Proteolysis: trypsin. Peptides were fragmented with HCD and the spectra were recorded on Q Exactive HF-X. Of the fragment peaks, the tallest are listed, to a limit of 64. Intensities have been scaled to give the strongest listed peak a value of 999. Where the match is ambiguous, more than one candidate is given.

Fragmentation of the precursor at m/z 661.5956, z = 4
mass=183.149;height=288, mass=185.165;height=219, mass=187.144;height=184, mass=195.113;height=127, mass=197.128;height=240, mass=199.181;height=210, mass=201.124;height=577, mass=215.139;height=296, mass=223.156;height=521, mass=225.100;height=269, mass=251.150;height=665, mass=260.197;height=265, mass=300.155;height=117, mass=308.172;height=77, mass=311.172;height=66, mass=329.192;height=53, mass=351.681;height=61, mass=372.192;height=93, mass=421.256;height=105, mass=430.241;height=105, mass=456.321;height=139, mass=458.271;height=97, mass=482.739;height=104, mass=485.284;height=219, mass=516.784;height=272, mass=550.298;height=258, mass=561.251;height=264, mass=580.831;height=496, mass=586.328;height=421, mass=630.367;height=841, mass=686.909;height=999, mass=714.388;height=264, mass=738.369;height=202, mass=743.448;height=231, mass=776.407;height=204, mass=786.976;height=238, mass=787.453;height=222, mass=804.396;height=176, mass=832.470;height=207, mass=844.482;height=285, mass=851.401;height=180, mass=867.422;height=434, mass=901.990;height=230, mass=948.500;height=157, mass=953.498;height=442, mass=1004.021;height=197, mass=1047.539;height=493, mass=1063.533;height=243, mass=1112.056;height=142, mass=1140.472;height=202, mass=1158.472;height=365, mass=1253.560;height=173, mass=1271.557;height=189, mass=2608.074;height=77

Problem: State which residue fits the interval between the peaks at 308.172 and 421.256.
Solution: The separation is 113.084, consistent with leucine or isoleucine (L/I) at residue mass 113.084.

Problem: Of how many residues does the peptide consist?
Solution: 24 residues.

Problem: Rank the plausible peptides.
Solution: HLGLESTCDDSIIVKEVCTVVARR
Match probability: 99%

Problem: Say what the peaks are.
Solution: 201.124 internal-SI, 223.156 a2, 251.150 b2, 300.155 internal-GLE, 308.172 b3, 421.256 b4, 458.271 y12+++, 516.784 y9++, 550.298 b5, 580.831 y10++, 630.367 y11++, 686.909 y12++, 743.448 y13++, 844.482 y15++, 901.990 y16++, 953.498 y17++, 1004.021 y18++, 1047.539 y19++, 1112.056 y20++, 1140.472 b11-H2O, 1158.472 b11, 1271.557 b12